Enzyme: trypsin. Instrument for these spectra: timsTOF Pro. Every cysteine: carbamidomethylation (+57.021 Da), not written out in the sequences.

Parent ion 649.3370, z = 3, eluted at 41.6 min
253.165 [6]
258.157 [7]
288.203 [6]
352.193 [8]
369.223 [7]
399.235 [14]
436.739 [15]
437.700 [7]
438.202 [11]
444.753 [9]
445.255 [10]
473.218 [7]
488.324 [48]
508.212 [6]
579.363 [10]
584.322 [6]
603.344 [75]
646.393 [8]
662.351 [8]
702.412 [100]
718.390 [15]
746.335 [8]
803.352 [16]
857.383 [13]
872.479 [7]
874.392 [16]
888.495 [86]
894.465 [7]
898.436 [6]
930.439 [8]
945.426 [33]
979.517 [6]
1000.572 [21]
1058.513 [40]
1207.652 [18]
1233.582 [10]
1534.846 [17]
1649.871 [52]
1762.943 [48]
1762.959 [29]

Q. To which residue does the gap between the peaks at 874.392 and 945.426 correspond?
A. The gap comes to 71.034. The residue that fits is alanine (A), residue mass 71.037.

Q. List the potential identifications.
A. GTSDDKAQAAIWVDSLIR
Match confidence: very high

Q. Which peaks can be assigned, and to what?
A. y2 (288.203), internal KAQA (399.235), b9++ (437.700), y7++ (444.753), y7++ isotope (445.255), b10++ (473.218), y4 (488.324), y5 (603.344), y6 (702.412), b8 (803.352), b9 (874.392), y7 (888.495), y16++ (894.465), b10 (945.426), b11 (1058.513)
Apparently also in the isolation window: ALLDVLDTKHDFPLPPR, 3+, precursor 649.69. Ions: y3 (369.223), y5 (579.363), y10 (1207.652), y13 (1534.846), y14 (1649.871), y15 (1762.943)